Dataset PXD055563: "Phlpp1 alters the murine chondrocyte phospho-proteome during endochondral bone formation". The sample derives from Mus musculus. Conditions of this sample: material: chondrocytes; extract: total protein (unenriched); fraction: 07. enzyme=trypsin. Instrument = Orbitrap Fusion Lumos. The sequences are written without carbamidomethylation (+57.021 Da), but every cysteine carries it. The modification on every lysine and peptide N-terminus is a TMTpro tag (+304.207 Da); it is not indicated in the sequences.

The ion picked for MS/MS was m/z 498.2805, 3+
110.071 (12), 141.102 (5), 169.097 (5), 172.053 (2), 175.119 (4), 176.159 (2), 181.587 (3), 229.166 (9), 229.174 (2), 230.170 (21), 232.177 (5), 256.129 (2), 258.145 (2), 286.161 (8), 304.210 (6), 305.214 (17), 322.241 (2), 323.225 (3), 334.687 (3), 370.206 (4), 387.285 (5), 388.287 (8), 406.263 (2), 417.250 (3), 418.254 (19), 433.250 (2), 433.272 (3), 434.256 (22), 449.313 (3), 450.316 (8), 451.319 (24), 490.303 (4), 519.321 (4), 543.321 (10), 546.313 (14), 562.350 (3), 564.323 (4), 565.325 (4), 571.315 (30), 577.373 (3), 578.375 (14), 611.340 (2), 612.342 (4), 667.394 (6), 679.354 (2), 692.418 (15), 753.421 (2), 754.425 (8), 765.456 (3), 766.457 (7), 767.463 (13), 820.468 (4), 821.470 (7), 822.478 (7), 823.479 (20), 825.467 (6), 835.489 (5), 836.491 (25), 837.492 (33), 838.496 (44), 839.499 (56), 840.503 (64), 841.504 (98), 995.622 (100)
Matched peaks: 451.32 [y1 +K]; 667.39 [y3 +SE]; 754.43 [y4 +S]; 825.47 [y5 +A]; 434.26 [b1 +E]; 571.32 [b2 +H]; 286.16 [b2++]; 334.69 [b3++ +P]; 370.21 [b4++ +A]; 562.35 [y2-H2O]; 406.26 [a1]; 543.32 [a2]; 110.07 [imm H]; 305.21 [intact tag]
Shortlist:
1. EHPASSEK [99%]
Elemental formula: C52[13C]14H107N13[15N]4O21; Backbone bonds with an ion: 6 of 7; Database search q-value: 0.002; From protein: Death-inducer obliterator 1 (Dido1, Q8C9B9); Location: 131-138; Taxon: Mus musculus